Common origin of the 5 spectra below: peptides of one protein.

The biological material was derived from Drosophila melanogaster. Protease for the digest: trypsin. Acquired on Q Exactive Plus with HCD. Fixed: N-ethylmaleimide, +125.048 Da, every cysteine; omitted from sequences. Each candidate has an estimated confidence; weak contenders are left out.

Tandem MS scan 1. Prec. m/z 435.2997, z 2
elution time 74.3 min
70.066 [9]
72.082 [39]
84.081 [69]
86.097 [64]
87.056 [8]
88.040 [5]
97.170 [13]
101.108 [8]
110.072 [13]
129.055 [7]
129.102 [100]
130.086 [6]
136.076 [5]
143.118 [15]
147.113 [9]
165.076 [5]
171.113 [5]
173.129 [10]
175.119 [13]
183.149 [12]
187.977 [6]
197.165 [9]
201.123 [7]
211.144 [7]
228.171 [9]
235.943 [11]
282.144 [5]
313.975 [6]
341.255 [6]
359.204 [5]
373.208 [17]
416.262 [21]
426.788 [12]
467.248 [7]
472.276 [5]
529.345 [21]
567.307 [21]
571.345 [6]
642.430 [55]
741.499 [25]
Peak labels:
- y(1) +R, 175.12
- y(4) +GLA, 416.26
- y(5) +I, 529.35
- y(6) +I, 642.43
- y(7) +V, 741.50
- b(2) +KV, 228.17
- b(3) +I, 341.26
- b(2)-NH3, 211.14
- a(1), 101.11
- p-NH3 2+, 426.79
- int(IG-CO), 143.12
- int(IG), 171.11
- imm. V, 72.08
- imm. K-NH3, 84.08
- imm. L/I, 86.10
Top candidate: KVIIGLAR
Confidence: confident, 99%

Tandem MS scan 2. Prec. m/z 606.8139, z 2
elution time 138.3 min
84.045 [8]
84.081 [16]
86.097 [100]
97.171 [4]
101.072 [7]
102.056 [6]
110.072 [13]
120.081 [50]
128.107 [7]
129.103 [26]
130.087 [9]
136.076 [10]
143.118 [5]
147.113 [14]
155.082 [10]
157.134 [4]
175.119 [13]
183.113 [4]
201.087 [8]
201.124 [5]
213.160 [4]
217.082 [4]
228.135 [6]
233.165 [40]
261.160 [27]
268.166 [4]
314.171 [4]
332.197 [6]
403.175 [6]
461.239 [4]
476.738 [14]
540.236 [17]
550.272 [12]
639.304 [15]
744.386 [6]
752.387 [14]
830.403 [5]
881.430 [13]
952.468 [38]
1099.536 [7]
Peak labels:
- y(1) +R, 175.12
- y(2) +C, 403.18
- y(3) +H, 540.24
- y(4) +V, 639.30
- y(5) +L, 752.39
- y(6) +E, 881.43
- y(7) +A, 952.47
- y(7) 2+, 476.74
- y(8) +F, 1099.54
- y(8) 2+, 550.27
- b(2) +LF, 261.16
- b(3) +A, 332.20
- b(4) +E, 461.24
- a(2), 233.17
- int(AE), 201.09
- int(LV), 213.16
- int(AEL), 314.17
- imm. E-H2O, 84.05
- imm. L/I, 86.10
- imm. E, 102.06
- imm. H, 110.07
- imm. F, 120.08
Top candidate: LFAELVHCR
Confidence: confident, 99%

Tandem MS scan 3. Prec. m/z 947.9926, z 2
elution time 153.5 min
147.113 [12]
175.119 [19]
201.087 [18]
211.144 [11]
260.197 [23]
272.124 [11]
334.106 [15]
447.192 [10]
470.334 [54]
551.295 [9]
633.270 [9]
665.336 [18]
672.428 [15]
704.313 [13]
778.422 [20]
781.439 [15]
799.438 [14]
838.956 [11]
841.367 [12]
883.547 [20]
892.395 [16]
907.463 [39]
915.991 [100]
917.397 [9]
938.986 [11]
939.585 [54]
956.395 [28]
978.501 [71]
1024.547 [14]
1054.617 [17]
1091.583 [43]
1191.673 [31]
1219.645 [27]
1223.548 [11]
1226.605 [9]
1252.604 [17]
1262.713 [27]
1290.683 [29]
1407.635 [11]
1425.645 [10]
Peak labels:
- y(1) +K, 147.11
- y(2) +L, 260.20
- y(4) +PI, 470.33
- y(6) +TT, 672.43
- y(9) +PAV, 939.59
- y(10) +D, 1054.62
- y(11) +H, 1191.67
- y(12) +A, 1262.71
- y(14) 2+ +LW, 781.44
- y(15) 2+ +D, 838.96
- b(3) +AM[Oxidation]D, 334.11
- b(4) +L, 447.19
- b(5) +W, 633.27
- b(6) +A, 704.31
- b(7) +H, 841.37
- b(8) +D, 956.40
- b(11) +PAV, 1223.55
- b(13) +TT, 1425.65
- b(8)-CH4SO, 892.40
- b(13)-H2O, 1407.64
- p-CH4SO 2+, 915.99
- p-H2O 2+, 938.99
- int(PI), 211.14
Top candidate: AM[Oxidation]DLWAHDPAVTTPILK
Confidence: confident, 99%

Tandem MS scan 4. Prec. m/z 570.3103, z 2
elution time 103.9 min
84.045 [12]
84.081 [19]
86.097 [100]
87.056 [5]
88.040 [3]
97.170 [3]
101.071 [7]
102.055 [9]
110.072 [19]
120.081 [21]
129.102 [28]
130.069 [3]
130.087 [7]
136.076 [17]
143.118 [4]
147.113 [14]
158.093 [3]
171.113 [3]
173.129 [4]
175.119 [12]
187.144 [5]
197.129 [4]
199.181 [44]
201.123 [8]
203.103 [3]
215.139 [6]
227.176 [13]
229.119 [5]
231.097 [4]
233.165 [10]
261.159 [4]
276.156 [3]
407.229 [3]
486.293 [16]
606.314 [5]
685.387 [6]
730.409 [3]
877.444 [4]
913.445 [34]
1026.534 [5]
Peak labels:
- y(1) +K, 147.11
- y(2) +E, 276.16
- y(4) +PI, 486.29
- y(6) +AQ, 685.39
- y(7) +C, 913.45
- y(8) +I, 1026.53
- b(2) +II, 227.18
- y(1)-H2O, 129.10
- y(1)-NH3, 130.09
- a(2), 199.18
- imm. E-H2O, 84.05
- imm. K-NH3, 84.08
- imm. L/I, 86.10
- imm. Q, 101.07
- imm. E, 102.06
Top candidate: IICAQPIEK
Confidence: confident, 99%

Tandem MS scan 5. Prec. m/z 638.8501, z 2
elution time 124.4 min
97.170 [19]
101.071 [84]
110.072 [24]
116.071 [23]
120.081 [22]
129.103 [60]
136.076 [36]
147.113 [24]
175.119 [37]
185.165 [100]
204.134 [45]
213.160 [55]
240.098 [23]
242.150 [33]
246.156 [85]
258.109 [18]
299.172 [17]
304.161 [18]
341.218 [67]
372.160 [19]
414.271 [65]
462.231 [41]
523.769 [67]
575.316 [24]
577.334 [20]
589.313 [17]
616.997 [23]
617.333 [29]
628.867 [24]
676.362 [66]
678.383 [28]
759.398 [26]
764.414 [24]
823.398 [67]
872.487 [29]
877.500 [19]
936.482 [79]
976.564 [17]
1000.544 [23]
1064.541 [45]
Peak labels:
- y(1) +R, 175.12
- y(2) +A, 246.16
- y(4) +TD, 462.23
- y(5) +L, 575.32
- y(6) +T, 676.36
- y(7) +M[Oxidation], 823.40
- y(8) +L, 936.48
- y(9) +Q, 1064.54
- y(10) 2+ +L, 589.31
- b(2) +VL, 213.16
- b(3) +Q, 341.22
- y(7)-CH4SO, 759.40
- y(8)-CH4SO, 872.49
- y(9)-CH4SO, 1000.54
- y(9)-H2O 2+, 523.77
- a(2), 185.17
- int(LQ), 242.15
- imm. Q, 101.07
Top candidate: VLQLM[Oxidation]TLTDAR
Confidence: confident, 99%

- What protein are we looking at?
  Ran-binding protein 16 (Ranbp16, Q9GQN0).

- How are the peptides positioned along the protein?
  VLQLMTLTDAR (523-533), KVIIGLAR (711-718), AMDLWAHDPAVTTPILK (752-768), LFAELVHCR (769-777), IICAQPIEK (1021-1029).

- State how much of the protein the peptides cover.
  The protein has 1098 residues and they cover 54 of them (5%).